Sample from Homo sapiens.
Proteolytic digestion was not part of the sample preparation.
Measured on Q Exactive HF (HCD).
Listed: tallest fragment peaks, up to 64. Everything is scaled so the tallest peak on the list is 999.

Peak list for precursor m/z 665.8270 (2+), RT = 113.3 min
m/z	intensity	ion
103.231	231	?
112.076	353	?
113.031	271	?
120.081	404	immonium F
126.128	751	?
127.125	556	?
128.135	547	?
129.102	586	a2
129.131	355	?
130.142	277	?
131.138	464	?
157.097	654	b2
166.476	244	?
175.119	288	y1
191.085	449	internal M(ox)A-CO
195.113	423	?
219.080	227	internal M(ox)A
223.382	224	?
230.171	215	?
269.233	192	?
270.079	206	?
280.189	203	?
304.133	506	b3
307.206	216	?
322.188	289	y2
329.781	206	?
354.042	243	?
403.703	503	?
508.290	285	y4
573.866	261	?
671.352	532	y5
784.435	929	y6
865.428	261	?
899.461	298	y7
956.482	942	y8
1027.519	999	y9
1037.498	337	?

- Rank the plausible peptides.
  GVM(ox)AGDIYSVFR [99%]

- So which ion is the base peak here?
  Ion y9 is the peak at m/z 1027.519: the last 9 residues (AGDIYSVFR), charge 1+.

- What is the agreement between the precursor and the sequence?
  With a calculated m/z of 665.8266, the error comes to +0.5 ppm.

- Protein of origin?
  Perilipin-2 (PLIN2, Q99541), residues 347 to 358.

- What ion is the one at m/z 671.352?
  The ion at m/z 671.352 is y5, corresponding to the last 5 residues (YSVFR), charge 1+.